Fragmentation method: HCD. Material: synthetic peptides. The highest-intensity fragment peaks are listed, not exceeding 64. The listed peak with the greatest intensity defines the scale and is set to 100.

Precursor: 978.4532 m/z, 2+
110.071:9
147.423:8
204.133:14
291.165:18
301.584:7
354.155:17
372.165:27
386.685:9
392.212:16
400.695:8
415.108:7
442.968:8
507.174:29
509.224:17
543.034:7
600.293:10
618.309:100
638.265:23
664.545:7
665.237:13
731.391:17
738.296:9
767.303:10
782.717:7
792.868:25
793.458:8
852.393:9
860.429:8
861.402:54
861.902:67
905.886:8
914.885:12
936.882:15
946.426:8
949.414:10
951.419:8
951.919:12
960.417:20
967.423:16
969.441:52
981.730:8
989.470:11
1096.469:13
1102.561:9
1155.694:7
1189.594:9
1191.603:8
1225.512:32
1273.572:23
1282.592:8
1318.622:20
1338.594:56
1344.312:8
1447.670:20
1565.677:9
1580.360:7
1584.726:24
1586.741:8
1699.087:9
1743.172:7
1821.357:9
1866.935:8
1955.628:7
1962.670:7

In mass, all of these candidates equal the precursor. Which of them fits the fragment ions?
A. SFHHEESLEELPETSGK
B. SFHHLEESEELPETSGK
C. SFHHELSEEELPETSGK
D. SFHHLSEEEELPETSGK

Best fit: A

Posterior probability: 99%
Labelled peaks: 204.133 y2 +GK | 291.165 y3 +S | 392.212 y4 +T | 618.309 y6 +PE | 731.391 y7 +L | 860.429 y8 +E | 989.470 y9 +E | 1102.561 y10 +L | 1189.594 y11 +S | 1318.622 y12 +E | 1447.670 y13 +E | 1584.726 y14 +H | 792.868 y14++ | 861.402 y15++ +H | 372.165 b3 +SFH | 509.224 b4 +H | 638.265 b5 +E | 767.303 b6 +E | 967.423 b8 +SL | 1096.469 b9 +E | 1225.512 b10 +E | 1338.594 b11 +L | 600.293 y6-H2O | 852.393 y15-H2O++ | 354.155 b3-H2O | 949.414 b8-H2O | 969.441 p-H2O++ | 110.071 H immonium | 861.902 y15++ 13C